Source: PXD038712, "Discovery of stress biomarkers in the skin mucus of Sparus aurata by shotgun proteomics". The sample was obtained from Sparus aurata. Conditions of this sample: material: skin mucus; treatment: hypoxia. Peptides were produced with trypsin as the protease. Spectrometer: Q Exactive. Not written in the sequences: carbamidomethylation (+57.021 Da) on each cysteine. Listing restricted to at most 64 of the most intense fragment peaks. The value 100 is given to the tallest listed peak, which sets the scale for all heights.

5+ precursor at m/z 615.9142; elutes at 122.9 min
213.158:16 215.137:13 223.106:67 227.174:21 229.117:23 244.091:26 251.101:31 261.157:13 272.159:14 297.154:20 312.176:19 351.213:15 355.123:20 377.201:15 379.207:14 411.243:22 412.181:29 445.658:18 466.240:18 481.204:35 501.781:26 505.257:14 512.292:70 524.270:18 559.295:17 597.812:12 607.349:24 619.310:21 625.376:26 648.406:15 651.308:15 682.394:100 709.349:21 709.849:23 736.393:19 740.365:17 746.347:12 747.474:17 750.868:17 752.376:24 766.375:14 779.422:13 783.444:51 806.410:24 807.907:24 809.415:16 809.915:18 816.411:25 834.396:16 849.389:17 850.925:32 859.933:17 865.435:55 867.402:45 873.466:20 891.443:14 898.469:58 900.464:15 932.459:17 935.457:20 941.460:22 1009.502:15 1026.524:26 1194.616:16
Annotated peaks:
a2: 223.106
b2: 251.101
int(SLA): 272.159
int(PAQ): 297.154
y2: 312.176
int(QLH): 379.207
y3: 411.243
int(PAQD): 412.181
y9-NH3^2: 505.257
y4: 512.292
y11^2: 597.812
y5: 625.376
y6: 682.394
y7: 783.444
y22^3: 816.411
b15^2: 834.396
y8: 898.469
b17-H2O^2: 932.459
y9-NH3: 1009.502
y9: 1026.524
y11: 1194.616
Likeliest peptide: YSLAGHPSQNQLHFSLTPAQDTGLTVHR, 90%
Mods: none | Calculated mass: 3074.5322 Da | Explained intensity: 43% | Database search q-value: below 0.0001